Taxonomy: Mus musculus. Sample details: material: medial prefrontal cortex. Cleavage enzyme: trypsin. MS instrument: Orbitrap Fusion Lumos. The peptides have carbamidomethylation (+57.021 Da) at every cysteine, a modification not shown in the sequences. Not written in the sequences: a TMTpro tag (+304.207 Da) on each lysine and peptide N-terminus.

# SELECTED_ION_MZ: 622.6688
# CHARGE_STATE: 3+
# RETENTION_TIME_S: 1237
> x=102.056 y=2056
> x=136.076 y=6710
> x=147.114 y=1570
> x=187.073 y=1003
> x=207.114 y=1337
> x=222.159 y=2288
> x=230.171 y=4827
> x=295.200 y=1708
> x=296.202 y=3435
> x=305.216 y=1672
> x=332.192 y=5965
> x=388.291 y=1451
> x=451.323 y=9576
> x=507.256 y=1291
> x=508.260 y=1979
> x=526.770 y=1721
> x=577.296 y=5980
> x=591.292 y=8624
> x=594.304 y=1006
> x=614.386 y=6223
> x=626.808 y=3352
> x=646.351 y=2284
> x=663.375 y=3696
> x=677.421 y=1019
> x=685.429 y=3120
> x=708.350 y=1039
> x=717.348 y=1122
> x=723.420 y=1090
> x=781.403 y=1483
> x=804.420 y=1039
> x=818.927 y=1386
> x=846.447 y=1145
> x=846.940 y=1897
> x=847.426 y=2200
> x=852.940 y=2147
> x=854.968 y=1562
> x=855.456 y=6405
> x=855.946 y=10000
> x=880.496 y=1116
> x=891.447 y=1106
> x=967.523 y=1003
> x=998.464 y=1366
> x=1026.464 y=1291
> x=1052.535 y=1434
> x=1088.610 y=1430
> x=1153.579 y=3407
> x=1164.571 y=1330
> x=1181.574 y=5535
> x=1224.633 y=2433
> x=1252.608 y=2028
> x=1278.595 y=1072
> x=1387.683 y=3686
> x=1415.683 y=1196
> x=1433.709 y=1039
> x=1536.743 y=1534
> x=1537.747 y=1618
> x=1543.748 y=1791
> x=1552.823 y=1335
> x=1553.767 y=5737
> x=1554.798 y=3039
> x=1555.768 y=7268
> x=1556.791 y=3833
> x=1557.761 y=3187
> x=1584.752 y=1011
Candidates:
1. RSDTGSSGEAYK (90%)
Mods: only the fixed ones
Theoretical neutral mass: 1864.9776 Da
Precursor mass error: +3.7 ppm
Explained intensity: 43%
Species: Mus musculus
Precursor neutral mass: 1864.985 Da
Order not fixed by the main ion series: R1-D3, T4-G8
Fragment matches: [(102.056, "Imm-E"), (136.076, "Imm-Y"), (305.216, "tag ion"), (332.192, "b3 2+"), (451.323, "y1"), (526.770, "b8 2+"), (591.292, "b9 2+"), (614.386, "y2"), (626.808, "b10 2+"), (646.351, "b3-NH3"), (663.375, "b3"), (685.429, "y3"), (708.350, "b11 2+"), (804.420, "b5-NH3"), (891.447, "b6-NH3"), (1052.535, "b8"), (1153.579, "a9"), (1181.574, "b9"), (1252.608, "b10"), (1387.683, "y11-H2O"), (1415.683, "b11")]